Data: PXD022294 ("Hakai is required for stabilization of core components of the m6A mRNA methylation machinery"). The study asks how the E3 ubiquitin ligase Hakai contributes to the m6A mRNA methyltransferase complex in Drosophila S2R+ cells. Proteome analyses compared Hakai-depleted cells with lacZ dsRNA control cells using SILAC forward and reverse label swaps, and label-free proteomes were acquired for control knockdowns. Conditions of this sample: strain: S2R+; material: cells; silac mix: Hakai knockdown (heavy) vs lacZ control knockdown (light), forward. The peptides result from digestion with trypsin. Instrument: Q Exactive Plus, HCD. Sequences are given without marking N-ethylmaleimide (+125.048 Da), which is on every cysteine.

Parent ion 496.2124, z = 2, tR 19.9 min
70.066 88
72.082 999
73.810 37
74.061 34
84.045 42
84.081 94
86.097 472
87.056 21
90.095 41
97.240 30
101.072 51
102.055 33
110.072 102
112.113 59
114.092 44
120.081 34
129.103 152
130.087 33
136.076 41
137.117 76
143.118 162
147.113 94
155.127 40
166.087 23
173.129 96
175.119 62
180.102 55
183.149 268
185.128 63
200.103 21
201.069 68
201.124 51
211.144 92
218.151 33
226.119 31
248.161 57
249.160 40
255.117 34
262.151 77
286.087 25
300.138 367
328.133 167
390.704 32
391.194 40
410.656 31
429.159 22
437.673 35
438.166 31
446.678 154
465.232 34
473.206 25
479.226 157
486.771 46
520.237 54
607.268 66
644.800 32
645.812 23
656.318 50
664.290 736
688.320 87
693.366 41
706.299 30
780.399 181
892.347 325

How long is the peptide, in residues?
8 residues.

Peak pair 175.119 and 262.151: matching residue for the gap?
The step is 87.032; serine (S) has residue mass 87.032 and matches it.

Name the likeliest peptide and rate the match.
* VCGSEESR - 0.99

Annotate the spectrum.
72.082 = immonium V | 84.045 = immonium E-H2O | 102.055 = immonium E | 175.119 = y1 | 262.151 = y2 | 286.087 = CG internal | 300.138 = a2 | 328.133 = b2 | 391.194 = y3 | 437.673 = y7-H2O++ | 438.166 = y7-NH3++ | 446.678 = y7++ | 520.237 = y4 | 607.268 = y5 | 664.290 = y6 | 892.347 = y7

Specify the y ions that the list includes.
y1, y2, y3, y4, y5, y6 and y7.

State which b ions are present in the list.
b2.

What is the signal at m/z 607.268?
The signal at m/z 607.268 corresponds to y5, namely the last 5 residues (SEESR), charge 1+.

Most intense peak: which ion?
m/z 72.082 = immonium V; the immonium ion of valine.